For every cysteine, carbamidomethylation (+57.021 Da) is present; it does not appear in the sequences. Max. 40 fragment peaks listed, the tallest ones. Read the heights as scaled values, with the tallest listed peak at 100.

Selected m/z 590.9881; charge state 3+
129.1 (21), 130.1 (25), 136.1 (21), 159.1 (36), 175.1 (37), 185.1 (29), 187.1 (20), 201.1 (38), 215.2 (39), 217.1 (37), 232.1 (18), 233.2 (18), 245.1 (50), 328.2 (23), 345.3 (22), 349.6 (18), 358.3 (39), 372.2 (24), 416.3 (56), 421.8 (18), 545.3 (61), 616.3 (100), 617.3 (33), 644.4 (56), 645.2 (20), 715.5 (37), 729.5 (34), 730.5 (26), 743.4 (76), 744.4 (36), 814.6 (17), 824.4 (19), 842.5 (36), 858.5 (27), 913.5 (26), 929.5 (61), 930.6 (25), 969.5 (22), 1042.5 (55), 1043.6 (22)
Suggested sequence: FRPENVVAELAEAGLR
Assignment confidence: 99%
PTMs: none
Molecular formula: C78H127N23O24
Precursor error: +0.0 ppm
Backbone bonds with an ion: 11 of 15
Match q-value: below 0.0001
Labelled peaks: [(175.1, "y1"), (201.1, "b3²⁺"), (328.2, "y3-NH3"), (345.3, "y3"), (372.2, "b6²⁺"), (416.3, "y4"), (421.8, "b7²⁺"), (545.3, "y5"), (616.3, "y6"), (617.3, "y6+i"), (644.4, "b5"), (645.2, "b5+i"), (729.5, "y7"), (743.4, "b6"), (744.4, "b6+i"), (814.6, "a7"), (824.4, "b7-H2O"), (842.5, "b7"), (858.5, "y8"), (913.5, "b8"), (929.5, "y9"), (930.6, "y9+i"), (1042.5, "b9"), (1043.6, "b9+i")]

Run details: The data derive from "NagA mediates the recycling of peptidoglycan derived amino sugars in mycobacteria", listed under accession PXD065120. The specimen is from Mycolicibacterium smegmatis. Conditions of this sample: material: whole cells; medium: Middlebrook 7H9; time: mid-exponential phase (OD600 0.8); genotype: wild type. The protease used was trypsin. Mass spectrometer used: Orbitrap Fusion. Fragment tolerance: 0.5 m/z.